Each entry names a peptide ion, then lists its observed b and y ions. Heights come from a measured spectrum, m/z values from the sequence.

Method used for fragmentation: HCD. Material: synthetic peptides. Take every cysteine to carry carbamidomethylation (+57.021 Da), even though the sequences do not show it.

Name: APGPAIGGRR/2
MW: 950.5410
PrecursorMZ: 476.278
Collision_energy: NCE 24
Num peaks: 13
169.097 80 b2
175.119 297 y1
226.119 41 b3
363.722 288 y7++
392.233 999 y8++
394.208 28 b5
440.759 769 y9++
445.263 180 y4
507.293 96 b6
558.347 32 y5
726.437 64 y7
777.437 268 b9
783.458 221 y8

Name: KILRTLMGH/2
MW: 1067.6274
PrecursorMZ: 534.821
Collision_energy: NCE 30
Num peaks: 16
156.077 999 y1
213.098 329 y2
242.186 44 b2
344.139 108 y3
355.270 11 b3
414.231 45 y7++
457.223 15 y4
470.773 88 y8++
511.371 31 b4
558.270 32 y5
714.372 55 y6
725.503 77 b6
827.456 261 y7
856.544 215 b7
913.565 425 b8
940.540 144 y8

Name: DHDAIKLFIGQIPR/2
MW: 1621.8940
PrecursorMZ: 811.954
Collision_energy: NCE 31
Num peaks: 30
175.119 44 y1
253.093 508 b2
272.172 214 y2
368.120 477 b3
385.256 57 y3
439.157 965 b4
513.314 39 y4
536.337 32 y9++
552.241 659 b5
570.336 356 y5
619.830 10 b11++
628.398 39 y11++
676.372 10 b12++
680.336 127 b6
683.420 265 y6
685.911 171 y12++
754.441 787 y13++
793.420 229 b7
830.488 737 y7
940.489 119 b8
943.572 828 y8
1053.573 98 b9
1071.667 999 y9
1110.594 18 b10
1184.751 319 y10
1238.653 36 b11
1255.788 308 y11
1351.737 72 b12
1370.815 246 y12
1448.790 9 b13

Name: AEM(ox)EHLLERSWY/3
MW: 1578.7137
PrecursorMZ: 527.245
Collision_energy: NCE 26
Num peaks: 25
182.081 253 y1
201.087 200 b2
307.616 23 b5++
348.122 15 b3
364.158 33 b6++
368.160 7 y2
420.700 12 b7++
427.214 7 y6++
477.165 4 b4
483.756 13 y7++
485.221 5 b8++
552.285 78 y8++
563.271 12 b9++
606.788 51 b10++
611.294 35 y4
614.224 71 b5
616.807 90 y9++
690.324 999 y10++
699.827 90 b11++
727.308 33 b6
740.336 160 y5
754.846 406 y11++
853.420 169 y6
966.504 52 y7
1103.563 6 y8

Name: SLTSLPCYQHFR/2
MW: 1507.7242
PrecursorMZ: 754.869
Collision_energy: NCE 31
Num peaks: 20
175.119 33 y1
201.123 169 b2
302.171 50 b3
322.187 29 y2
389.203 33 b4
455.703 17 y6++
459.246 39 y3
502.287 11 b5
504.229 254 y7++
560.771 35 y8++
587.305 30 y4
604.287 8 y9++
654.811 24 y10++
711.353 5 y11++
750.368 45 y5
910.399 63 y6
1007.452 999 y7
1120.536 57 y8
1207.568 95 y9
1308.615 64 y10

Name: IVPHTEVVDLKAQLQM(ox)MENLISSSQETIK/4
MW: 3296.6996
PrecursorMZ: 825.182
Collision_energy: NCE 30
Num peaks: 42
147.113 104 y1
213.160 140 b2
260.197 37 y2
310.213 20 b3
361.245 84 y3
490.287 75 y4
496.767 24 y9++
552.308 30 b10++
557.986 25 b15+++
606.998 98 b16+++
610.330 19 y11++
618.346 46 y5
677.362 42 b6
693.692 29 b18+++
705.378 194 y6
715.904 61 b13++
732.373 18 y19+++
740.372 25 y13++
769.401 67 b20+++
770.068 42 y20+++
772.446 79 b14++
776.430 90 b7
792.410 277 y7
808.410 28 y21+++
836.475 88 b15++
875.499 62 b8
879.442 999 y8
909.993 67 b16++
934.461 64 y16++
975.513 95 b17++
990.525 93 b9
992.526 416 y9
1013.511 24 b27+++
1040.034 62 b18++
1097.056 124 b19++
1098.056 119 y19++
1103.609 70 b10
1105.610 75 y10
1153.598 73 b20++
1154.598 54 y20++
1219.653 62 y11
1430.800 22 b13

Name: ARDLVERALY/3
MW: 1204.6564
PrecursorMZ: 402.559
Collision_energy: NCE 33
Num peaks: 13
172.090 23 b3++
182.081 999 y1
228.146 58 b2
295.165 34 y2
343.172 674 b3
420.738 798 b7++
456.257 985 b4
512.799 133 b9++
522.303 128 y4
555.325 97 b5
651.346 583 y5
684.367 78 b6
750.414 50 y6

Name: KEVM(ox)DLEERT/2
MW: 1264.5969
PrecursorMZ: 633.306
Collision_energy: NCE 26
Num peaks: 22
120.066 330 y1
258.145 274 b2
276.167 276 y2
357.213 383 b3
405.209 886 y3
455.203 105 y7++
495.726 60 b8++
504.249 56 b4
504.737 173 y8++
534.252 305 y4
569.258 44 y9++
573.777 738 b9++
619.276 346 b5
647.336 686 y5
732.360 99 b6
762.363 482 y6
861.402 382 b7
909.398 543 y7
990.445 144 b8
1008.467 999 y8
1137.509 837 y9
1146.546 136 b9

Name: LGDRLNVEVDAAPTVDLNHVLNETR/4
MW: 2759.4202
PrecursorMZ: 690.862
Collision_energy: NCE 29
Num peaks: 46
171.113 31 b2
175.119 25 y1
276.167 47 y2
286.140 45 b3
335.188 24 b6++
384.722 32 b7++
405.209 11 y3
434.735 7 y7++
442.241 17 b4
449.243 159 b8++
498.777 43 b9++
503.267 241 y13+++
519.252 38 y4
526.946 32 y14+++
548.299 20 y9++
555.325 5 b5
556.291 300 b10++
591.809 99 b11++
605.812 35 y10++
627.328 28 b12++
632.336 67 y5
655.347 100 y11++
669.368 90 b6
675.854 7 b13++
677.348 6 b19+++
705.870 70 y12++
731.405 39 y6
754.397 999 y13++
768.436 107 b7
789.915 169 y14++
825.434 112 y15++
864.112 14 y23+++
868.464 41 y7
882.947 170 y16++
883.119 17 y24+++
897.479 195 b8
932.482 67 y17++
982.506 29 y8
996.547 28 b9
997.003 13 y18++
1095.591 19 y9
1111.574 30 b10
1182.611 24 b11
1210.617 26 y10
1253.648 52 b12
1507.786 15 y13

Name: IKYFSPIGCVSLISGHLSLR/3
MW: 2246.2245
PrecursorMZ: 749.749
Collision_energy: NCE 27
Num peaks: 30
175.119 81 y1
242.186 455 b2
375.235 73 y3
385.219 45 y7++
405.250 201 b3
441.761 72 y8++
488.319 62 y4
533.773 41 b9++
541.819 91 y10++
552.318 67 b4
625.378 83 y5
626.823 43 b11++
639.350 108 b5
671.369 43 y12++
682.399 187 y6
699.880 151 y13++
756.422 53 y14++
769.432 547 y7
804.948 930 y15++
848.464 728 y16++
849.487 170 b7
882.516 291 y8
921.998 432 y17++
995.600 100 y9
1003.530 999 y18++
1066.539 69 b9
1082.632 229 y10
1181.700 60 y11
1365.724 76 b12
1398.752 89 y13

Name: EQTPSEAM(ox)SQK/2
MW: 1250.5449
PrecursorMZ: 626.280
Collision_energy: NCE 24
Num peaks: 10
147.113 36 y1
258.108 250 b2
359.156 147 b3
447.205 681 y8++
497.729 228 y9++
509.239 72 y4
580.276 76 y5
796.351 59 y7
893.403 999 y8
994.451 422 y9

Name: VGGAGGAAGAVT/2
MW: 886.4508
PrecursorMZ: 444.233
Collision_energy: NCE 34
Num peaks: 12
120.066 999 y1
157.097 72 b2
214.119 105 b3
219.134 176 y2
285.156 48 b4
342.177 24 b5
399.199 20 b6
418.230 7 y5
470.236 135 b7
541.273 65 b8
598.294 220 b9
669.331 128 b10

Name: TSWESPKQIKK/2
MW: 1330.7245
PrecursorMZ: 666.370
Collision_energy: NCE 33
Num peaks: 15
147.113 434 y1
189.087 243 b2
275.208 227 y2
375.166 107 b3
388.292 110 y3
414.769 98 y7++
504.209 120 b4
572.330 432 y9++
615.846 250 y10++
741.498 767 y6
828.530 999 y7
944.447 328 b8
957.573 663 y8
1057.531 229 b9
1143.652 312 y9